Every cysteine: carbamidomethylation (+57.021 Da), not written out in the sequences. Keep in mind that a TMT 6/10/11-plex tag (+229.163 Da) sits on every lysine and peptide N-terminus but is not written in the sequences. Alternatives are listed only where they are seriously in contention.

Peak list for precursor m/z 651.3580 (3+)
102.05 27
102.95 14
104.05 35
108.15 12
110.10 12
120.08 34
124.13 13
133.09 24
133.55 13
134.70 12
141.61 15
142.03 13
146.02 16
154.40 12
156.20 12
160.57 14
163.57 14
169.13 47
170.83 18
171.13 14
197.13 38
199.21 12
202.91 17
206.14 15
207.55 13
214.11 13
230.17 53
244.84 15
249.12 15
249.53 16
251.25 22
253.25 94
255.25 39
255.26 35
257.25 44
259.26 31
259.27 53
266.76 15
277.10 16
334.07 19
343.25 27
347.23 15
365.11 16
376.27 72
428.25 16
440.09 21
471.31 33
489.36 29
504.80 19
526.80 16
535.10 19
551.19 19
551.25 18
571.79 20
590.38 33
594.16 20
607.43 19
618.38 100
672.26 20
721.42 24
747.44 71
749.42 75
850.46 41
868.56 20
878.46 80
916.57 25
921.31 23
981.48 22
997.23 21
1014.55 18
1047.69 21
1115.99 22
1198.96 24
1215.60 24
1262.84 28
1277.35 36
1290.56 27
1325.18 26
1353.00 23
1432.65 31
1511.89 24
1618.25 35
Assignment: LAGFMEMPVEELK
Match confidence: confident
Also possible: none
Formula: C83[13C]8H148N16[15N]2O24S2; Mass error: -2.2 ppm; Explained intensity: 33%; Bonds covered: 8 of 12; Protein match: Eukaryotic translation initiation factor 3 subunit L (MGAL_10B042192, A0A8B6FQN1); Organism: Mytilus galloprovincialis; Observed mass: 1951.052 Da
Peak assignments: 376.27 (y1), 489.36 (y2), 747.44 (y4), 343.25 (b1), 471.31 (b3), 618.38 (b4), 749.42 (b5), 878.46 (b6), 590.38 (a4), 721.42 (a5), 850.46 (a6), 102.05 (immonium E), 104.05 (immonium M), 120.08 (immonium F), 230.17 (whole tag)

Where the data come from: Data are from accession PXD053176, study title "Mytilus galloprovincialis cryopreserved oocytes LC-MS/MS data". Origin (species): Mytilus galloprovincialis. Proteins were cut into peptides with trypsin. Measured on LTQ Orbitrap Elite.